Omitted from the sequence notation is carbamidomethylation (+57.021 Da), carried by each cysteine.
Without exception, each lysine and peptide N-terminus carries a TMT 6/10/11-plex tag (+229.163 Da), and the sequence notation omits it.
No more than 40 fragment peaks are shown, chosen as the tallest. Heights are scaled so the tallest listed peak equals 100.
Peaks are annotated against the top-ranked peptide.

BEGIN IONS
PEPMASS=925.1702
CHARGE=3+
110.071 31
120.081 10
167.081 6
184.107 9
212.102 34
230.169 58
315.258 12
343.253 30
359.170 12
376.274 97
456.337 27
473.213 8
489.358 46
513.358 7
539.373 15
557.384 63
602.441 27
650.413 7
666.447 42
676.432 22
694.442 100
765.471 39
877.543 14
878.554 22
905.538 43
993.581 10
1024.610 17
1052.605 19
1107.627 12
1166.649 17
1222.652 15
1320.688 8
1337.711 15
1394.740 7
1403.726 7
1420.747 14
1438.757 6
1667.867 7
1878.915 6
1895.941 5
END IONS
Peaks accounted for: y1 376.274; y2 489.358; y3 602.441; y4 765.471; y5 878.554; y6 993.581; y7 1107.627; y8 1222.652; b1 343.253; b2 456.337; b3 557.384; b4 694.442; b6 905.538; b7 1052.605; b8 1166.649; b10 1337.711; b11 1438.757; b15 1895.941; b3-H2O 539.373; b4-H2O 676.432; b10-NH3 1320.688; b11-H2O 1420.747; b15-NH3 1878.915; a1 315.258; a4 666.447; a6 877.543; a7 1024.610; internal-PN-CO 184.107; internal-PN 212.102; internal-PNF 359.170; internal-PNFN 473.213; immonium H 110.071; immonium F 120.081; cleaved tag 230.169
Best candidate: IITHPNFNGNTLDNDIM(+31.99)LIK, probability 90%
Modifications: dioxidation on M17
Chemical formula: C117[13C]8H203N29[15N]2O37S
Share of listed intensity explained: 96%
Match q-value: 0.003
Source protein: Trypsin (P00761)
Location: 78-97
Organism: Sus scrofa
Precursor neutral mass: 2772.489 Da
Order not shown by the fragments: P5-N6, G9-N10

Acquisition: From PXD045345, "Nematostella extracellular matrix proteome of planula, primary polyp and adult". Biological source: Nematostella vectensis. The sample: material: decellularized mesoglea (extracellular matrix). The digestion used trypsin. The peptides were measured on Q Exactive.